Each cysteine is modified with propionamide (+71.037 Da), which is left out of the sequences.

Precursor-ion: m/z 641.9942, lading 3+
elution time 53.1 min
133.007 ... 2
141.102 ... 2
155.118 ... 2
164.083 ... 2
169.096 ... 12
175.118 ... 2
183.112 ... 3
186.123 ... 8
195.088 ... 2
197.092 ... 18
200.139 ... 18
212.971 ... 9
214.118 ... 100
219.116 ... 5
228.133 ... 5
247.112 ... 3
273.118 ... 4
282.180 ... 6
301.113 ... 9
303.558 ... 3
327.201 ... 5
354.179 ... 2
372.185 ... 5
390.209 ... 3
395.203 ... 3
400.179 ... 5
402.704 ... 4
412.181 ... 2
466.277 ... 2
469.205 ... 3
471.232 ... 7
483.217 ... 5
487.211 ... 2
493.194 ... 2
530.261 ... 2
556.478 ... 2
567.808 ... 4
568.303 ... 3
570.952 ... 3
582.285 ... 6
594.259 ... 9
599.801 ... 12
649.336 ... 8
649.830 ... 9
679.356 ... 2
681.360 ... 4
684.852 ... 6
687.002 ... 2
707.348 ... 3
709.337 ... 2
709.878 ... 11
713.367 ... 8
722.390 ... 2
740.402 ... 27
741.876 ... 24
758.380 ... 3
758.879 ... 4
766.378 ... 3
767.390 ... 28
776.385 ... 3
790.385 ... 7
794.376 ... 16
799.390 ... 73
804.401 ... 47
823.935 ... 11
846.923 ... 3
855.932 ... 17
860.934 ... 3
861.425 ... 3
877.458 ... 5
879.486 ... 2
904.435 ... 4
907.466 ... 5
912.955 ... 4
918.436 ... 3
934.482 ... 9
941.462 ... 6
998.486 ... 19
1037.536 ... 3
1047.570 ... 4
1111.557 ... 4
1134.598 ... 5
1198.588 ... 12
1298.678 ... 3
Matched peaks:
m/z 175.12: y1 +R
m/z 390.21: y4 +SGA
m/z 594.26: y6 +GM(+15.99)
m/z 707.35: y7 +I
m/z 354.18: y7++
m/z 804.40: y8 +P
m/z 402.70: y8++
m/z 941.46: y9 +H
m/z 471.23: y9++
m/z 998.49: y10 +G
m/z 1111.56: y11 +L
m/z 1198.59: y12 +S
m/z 599.80: y12++
m/z 649.34: y13++ +V
m/z 684.85: y14++ +A
m/z 713.37: y15++ +G
m/z 741.88: y16++ +G
m/z 799.39: y17++ +N(+0.98)
m/z 855.93: y18++ +I
m/z 570.95: y18+++
m/z 912.96: y19++ +N
m/z 214.12: b2 +VN
m/z 327.20: b3 +I
m/z 740.40: y8-CH4SO
m/z 877.46: y9-CH4SO
m/z 934.48: y10-CH4SO
m/z 1047.57: y11-CH4SO
m/z 1134.60: y12-CH4SO
m/z 709.88: y16-CH4SO++
m/z 767.39: y17-CH4SO++
m/z 790.39: y17-H2O++
m/z 823.94: y18-CH4SO++
m/z 846.92: y18-H2O++
m/z 904.44: y19-NH3++
m/z 197.09: b2-NH3
m/z 758.88: b16-H2O++
m/z 186.12: a2
m/z 195.09: internal GH
m/z 200.14: internal NI-CO
m/z 228.13: internal NI
m/z 301.11: internal N(+0.98)GGA
m/z 395.20: internal SLGH
m/z 400.18: internal NIN(+0.98)G
ID: VNIN(+0.98)GGAVSLGHPIGM(+15.99)SGAR
Conf.: firm
Other contenders: none in contention
Modified residues: deamidation on N4 and oxidation on M16
Molecular formula: C80H134N26O27S
Error: -1.3 ppm
Matched intensity: 78%
Cleavages seen: 16 of 19
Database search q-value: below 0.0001
Protein's organism: Bos taurus
Neutral mass: 1922.961 Da
Residues whose order the peaks leave open: G15-M16, S17-A19

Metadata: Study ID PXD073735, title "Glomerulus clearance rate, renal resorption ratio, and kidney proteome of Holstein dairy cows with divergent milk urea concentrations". Source organism: Bos taurus. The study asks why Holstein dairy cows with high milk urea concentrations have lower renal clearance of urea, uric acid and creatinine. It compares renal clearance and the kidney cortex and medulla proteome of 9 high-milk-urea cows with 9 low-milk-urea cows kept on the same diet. Sample conditions: strain: German Holstein; material: kidney cortex and medulla; medium: total mixed ration, 15% crude protein. Digestion enzyme: trypsin. Tandem mass spectra were obtained on Q Exactive HF.